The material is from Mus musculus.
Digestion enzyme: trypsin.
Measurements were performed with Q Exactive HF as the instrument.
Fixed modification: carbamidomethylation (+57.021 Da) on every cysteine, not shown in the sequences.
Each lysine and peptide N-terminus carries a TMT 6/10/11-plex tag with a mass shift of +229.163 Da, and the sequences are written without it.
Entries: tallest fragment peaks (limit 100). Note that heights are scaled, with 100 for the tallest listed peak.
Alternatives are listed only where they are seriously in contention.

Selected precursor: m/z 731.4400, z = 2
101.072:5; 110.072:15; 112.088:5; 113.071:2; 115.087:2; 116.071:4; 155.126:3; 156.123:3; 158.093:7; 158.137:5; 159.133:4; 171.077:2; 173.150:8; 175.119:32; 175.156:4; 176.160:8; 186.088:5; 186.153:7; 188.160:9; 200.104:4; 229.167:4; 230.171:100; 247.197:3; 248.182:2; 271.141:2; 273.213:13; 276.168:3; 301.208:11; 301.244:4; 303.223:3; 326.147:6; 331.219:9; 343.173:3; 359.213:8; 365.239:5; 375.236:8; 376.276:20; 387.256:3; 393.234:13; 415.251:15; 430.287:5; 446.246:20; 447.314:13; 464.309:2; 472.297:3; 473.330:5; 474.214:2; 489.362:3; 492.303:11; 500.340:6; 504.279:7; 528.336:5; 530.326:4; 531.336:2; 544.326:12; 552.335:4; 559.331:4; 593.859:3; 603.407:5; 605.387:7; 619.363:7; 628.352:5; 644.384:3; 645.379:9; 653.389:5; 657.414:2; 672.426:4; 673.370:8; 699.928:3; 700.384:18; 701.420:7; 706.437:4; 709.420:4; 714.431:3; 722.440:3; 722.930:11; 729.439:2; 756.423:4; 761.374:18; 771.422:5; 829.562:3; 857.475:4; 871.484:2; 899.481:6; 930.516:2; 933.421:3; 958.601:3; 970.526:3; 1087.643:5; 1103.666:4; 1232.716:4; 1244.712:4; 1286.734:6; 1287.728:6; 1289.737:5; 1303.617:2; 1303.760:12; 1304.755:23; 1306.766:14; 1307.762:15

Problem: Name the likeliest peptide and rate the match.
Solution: ELKEEVTR
Match confidence: 0.99

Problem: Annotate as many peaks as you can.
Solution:
m/z 112.088: Imm-R-NH3
m/z 158.093: y1-NH3
m/z 175.119: y1
m/z 230.171: tag ion
m/z 276.168: y2
m/z 331.219: a1
m/z 359.213: b1
m/z 375.236: y3
m/z 472.297: b2
m/z 504.279: y4
m/z 544.326: b5++
m/z 552.335: y7++
m/z 593.859: b6++
m/z 644.384: b7++
m/z 722.440: precursor-H2O++
m/z 722.930: precursor-NH3++
m/z 829.562: b3
m/z 958.601: b4
m/z 1087.643: b5
m/z 1103.666: y7

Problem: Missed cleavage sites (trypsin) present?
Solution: Yes, 1: after K3.